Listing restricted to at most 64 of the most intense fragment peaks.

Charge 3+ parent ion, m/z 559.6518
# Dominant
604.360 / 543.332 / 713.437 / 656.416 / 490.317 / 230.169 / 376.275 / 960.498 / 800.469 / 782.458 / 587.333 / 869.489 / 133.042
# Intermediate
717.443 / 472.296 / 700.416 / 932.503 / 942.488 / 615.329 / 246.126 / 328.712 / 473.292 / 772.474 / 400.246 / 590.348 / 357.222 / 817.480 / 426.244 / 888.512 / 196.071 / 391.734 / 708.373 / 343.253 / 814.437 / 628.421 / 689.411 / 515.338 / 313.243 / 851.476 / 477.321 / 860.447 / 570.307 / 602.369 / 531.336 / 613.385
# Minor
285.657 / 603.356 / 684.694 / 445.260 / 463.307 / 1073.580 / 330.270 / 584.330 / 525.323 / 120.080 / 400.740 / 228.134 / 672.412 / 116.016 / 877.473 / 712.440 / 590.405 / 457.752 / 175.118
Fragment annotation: [(376.275, "y1"), (490.317, "y2"), (604.360, "y3"), (717.443, "y4"), (877.473, "y5"), (343.253, "b1"), (472.296, "b2"), (543.332, "b3"), (656.416, "b4"), (713.437, "b5"), (800.469, "b6"), (960.498, "b7"), (1073.580, "b8"), (473.292, "y2-NH3"), (587.333, "y3-NH3"), (700.416, "y4-NH3"), (860.447, "y5-NH3"), (525.323, "b3-H2O"), (782.458, "b6-H2O"), (942.488, "b7-H2O"), (515.338, "a3"), (628.421, "a4"), (772.474, "a6"), (932.503, "a7"), (228.134, "LN internal"), (133.042, "imm(C(cam))"), (230.169, "intact tag")]
Proposed peptides:
1. [TMT6plex]-LEALGSC[Carbamidomethyl]LNNK[TMT6plex] [0.99]
Mods: a TMT 6/10/11-plex tag on the N-terminus, carbamidomethylation on C7 and a TMT 6/10/11-plex tag on K11
Molecular formula: C66[13C]8H127N17[15N]2O22S
Theoretical neutral mass: 1675.9333 Da
Mass error: +0.2 ppm
Intensity explained: 76%
Bond coverage: 10 of 10
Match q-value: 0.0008
Cleavage: one end was not made by the enzyme
Residues whose order the peaks leave open: none

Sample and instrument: Sample from Felis catus. Conditions of this sample: material: kidney cortex. Digestion protease: trypsin. What were the spectra measured on? Orbitrap Fusion Lumos.